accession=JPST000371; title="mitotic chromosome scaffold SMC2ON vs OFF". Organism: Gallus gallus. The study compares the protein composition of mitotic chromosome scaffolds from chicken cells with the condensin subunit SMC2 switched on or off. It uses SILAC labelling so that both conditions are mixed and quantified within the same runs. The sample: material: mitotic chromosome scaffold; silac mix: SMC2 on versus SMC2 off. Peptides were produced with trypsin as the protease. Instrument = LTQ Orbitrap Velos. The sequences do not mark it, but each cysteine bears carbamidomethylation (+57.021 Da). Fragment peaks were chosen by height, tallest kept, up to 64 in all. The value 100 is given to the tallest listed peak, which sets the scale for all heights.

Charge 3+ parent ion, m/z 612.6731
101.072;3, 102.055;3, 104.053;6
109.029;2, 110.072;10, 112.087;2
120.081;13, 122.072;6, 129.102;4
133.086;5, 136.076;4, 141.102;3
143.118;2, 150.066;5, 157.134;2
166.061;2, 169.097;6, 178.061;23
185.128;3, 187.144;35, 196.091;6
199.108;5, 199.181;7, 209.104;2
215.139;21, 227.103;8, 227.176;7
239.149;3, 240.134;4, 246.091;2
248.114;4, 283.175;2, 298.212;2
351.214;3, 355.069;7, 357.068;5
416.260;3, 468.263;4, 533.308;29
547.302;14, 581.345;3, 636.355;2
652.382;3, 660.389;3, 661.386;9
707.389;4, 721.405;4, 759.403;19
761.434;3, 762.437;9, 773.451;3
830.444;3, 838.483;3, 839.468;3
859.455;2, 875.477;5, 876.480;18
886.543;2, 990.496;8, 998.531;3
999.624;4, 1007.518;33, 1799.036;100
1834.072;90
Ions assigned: y1 at 185.128, y5 at 533.308, y7 at 759.403, y8 at 830.444, y10 at 998.531, b2 at 169.097, b4 at 468.263, b6 at 652.382, b8 at 838.483, b7-18 at 721.405, a2 at 141.102, immonium E at 102.055
Matches:
1) APLWALSVPAAPEPGPPR(+10): 90%
Modified residues: a heavy SILAC label on R18
Elemental formula: C80[13C]6H132N18[15N]4O22
Calculated monoisotopic mass: 1834.9969 Da
Intensity explained: 13%
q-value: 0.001
Neutral mass: 1834.997 Da